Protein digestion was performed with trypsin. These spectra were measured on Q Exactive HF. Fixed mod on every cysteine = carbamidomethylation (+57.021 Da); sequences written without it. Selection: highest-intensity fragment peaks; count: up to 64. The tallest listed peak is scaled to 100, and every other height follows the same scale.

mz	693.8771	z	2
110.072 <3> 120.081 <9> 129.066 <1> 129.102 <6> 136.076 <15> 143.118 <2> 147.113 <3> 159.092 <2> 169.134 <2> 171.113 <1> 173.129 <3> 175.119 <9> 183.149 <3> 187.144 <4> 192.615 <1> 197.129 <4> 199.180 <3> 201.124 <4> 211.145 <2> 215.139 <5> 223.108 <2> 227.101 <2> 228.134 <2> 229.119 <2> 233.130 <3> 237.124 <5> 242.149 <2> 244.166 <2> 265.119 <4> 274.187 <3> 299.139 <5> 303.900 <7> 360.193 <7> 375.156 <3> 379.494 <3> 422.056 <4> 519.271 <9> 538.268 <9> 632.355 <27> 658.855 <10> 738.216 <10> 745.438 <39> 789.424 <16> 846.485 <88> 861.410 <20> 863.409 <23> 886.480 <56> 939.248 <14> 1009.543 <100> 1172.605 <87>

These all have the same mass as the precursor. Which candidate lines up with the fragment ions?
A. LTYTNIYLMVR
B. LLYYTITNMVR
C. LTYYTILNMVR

LTYYTILNMVR, labeled C.

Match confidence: firm, 99%
Explained peaks:
* 136.076 = Imm-Y
* 175.119 = y1
* 187.144 = a2
* 197.129 = b2-H2O
* 215.139 = b2
* 228.134 = int. LN
* 237.124 = int. TY-CO
* 265.119 = int. TY
* 274.187 = y2
* 360.193 = b3-H2O
* 519.271 = y4
* 632.355 = y5
* 745.438 = y6
* 846.485 = y7
* 1009.543 = y8
* 1172.605 = y9